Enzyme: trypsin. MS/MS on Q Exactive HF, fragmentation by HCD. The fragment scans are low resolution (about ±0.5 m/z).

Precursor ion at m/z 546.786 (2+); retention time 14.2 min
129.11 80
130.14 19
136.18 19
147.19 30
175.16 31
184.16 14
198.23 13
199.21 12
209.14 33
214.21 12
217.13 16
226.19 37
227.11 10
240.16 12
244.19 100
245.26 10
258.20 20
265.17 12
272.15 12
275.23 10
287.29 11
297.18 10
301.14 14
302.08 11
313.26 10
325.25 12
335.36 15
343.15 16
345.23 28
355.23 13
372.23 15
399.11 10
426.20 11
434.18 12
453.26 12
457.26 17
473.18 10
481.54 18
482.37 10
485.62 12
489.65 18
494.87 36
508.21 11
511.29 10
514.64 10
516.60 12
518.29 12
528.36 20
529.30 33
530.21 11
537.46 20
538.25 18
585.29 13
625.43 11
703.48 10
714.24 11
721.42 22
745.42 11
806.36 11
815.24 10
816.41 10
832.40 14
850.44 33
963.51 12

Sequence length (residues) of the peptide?
Its length is 9 residues.

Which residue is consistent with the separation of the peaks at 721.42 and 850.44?
That is a gap of 129.02, so it matches glutamate (E) (residue mass 129.04).

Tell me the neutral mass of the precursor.
The calculation (m/z − 1.00728) × 2 returns 1091.557 Da.

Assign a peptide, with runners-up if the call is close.
NKENVYTPK (near certain, 99%)

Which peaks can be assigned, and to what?
y1-H2O (129.11), imm. Y (136.18), y1 (147.19), y2-H2O or b2-NH3 (226.19), y2 (244.19), y3 (345.23), b3-NH3 (355.23), b3 (372.23), y4 (508.21), b5 (585.29), y6 (721.42), b7-NH3 or y7-H2O (832.40), y7 (850.44)